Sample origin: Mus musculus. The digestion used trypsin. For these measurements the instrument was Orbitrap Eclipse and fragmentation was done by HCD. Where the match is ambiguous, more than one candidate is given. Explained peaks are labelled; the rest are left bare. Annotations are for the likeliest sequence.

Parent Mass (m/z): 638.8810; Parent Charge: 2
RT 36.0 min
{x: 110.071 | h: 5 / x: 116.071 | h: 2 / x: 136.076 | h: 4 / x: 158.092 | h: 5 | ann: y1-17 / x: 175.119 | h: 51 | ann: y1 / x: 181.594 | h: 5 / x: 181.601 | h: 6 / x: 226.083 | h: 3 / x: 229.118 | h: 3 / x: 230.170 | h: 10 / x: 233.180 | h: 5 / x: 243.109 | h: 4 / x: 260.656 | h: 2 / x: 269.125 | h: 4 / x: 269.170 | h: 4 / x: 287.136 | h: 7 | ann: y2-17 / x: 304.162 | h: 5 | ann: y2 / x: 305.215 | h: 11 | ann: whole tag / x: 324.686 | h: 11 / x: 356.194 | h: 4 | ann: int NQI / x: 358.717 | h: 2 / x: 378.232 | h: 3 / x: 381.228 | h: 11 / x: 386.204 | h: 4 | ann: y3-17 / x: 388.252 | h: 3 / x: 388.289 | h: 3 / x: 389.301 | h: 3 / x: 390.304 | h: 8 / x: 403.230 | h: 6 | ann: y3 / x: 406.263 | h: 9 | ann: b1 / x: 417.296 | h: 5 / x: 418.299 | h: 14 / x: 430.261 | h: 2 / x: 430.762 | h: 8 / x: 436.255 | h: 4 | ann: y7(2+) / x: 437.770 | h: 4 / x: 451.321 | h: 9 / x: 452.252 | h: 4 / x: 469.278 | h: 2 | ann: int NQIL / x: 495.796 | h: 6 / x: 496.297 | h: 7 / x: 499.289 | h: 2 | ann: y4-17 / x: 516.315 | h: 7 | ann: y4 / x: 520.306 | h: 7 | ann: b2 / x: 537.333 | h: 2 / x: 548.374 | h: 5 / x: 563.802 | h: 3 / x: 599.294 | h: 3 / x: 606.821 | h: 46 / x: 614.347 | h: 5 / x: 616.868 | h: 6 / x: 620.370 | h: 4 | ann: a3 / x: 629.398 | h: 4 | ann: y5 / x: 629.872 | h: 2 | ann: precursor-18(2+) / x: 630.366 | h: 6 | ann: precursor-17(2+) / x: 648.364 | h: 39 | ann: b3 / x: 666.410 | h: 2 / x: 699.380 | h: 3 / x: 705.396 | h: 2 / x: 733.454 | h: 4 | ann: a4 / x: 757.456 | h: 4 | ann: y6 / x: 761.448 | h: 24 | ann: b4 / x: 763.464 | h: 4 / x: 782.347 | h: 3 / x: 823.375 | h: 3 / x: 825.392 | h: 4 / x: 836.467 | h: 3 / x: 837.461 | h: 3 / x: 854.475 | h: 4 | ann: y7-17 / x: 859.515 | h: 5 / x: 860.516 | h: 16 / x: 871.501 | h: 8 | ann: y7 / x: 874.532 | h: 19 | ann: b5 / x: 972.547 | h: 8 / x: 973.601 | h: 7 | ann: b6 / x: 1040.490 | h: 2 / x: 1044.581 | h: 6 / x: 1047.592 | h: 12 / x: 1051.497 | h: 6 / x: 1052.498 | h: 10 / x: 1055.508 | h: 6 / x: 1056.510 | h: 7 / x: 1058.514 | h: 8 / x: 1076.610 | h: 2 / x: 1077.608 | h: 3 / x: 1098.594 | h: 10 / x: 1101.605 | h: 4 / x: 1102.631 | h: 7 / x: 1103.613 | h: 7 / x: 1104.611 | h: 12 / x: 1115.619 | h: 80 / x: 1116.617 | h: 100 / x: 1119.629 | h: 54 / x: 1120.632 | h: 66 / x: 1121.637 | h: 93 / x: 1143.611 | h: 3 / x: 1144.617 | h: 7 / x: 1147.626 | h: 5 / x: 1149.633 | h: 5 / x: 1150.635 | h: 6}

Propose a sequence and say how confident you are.
(+304.21)-TNQILVER
Match probability: 99%

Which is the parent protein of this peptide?
Carbamoyl-phosphate synthase [ammonia], mitochondrial (Cps1, Q8C196), residues 617 to 624.

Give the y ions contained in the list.
y1, y2, y3, y4, y5, y6 and y7.

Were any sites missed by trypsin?
No missed sites.